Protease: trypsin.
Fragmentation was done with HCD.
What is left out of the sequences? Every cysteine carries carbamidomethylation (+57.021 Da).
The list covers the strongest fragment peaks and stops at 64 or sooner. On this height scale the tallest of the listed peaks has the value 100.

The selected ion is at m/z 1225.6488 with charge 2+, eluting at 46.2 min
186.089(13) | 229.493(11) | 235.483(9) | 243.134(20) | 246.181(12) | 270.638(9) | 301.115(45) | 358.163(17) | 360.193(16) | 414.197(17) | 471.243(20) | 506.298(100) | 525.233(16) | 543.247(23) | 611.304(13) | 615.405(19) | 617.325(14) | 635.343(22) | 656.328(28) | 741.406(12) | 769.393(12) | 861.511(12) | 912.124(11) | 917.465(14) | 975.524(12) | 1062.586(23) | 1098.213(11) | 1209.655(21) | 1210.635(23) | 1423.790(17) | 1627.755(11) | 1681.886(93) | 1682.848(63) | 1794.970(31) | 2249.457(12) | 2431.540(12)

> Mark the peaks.
186.09 [b(2)], 243.13 [internal IE], 246.18 [y(2)], 301.12 [b(3)], 358.16 [internal DIE], 360.19 [internal PYV], 414.20 [b(4)], 471.24 [internal DIEL], 506.30 [y(4)], 525.23 [b(5)-H2O], 543.25 [b(5)], 617.33 [y(5)-H2O], 635.34 [y(5)], 656.33 [b(6)], 861.51 [y(7)], 1062.59 [y(9)], 1209.66 [y(10)], 1423.79 [y(12)], 1681.89 [y(15)], 1794.97 [y(16)]

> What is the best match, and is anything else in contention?
GQDIELIGNSTLFSNILEPYVK (confidence 99%)

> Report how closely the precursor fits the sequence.
The error is +3.7 ppm relative to the theoretical m/z of 1225.6443.

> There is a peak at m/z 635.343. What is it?
Assignment for m/z 635.343: y(5), i.e. the last 5 residues (EPYVK), charge 1+.

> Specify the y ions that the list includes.
y2, y4, y5, y7, y9, y10, y12, y15 and y16.

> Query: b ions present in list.
b2, b3, b4, b5 and b6.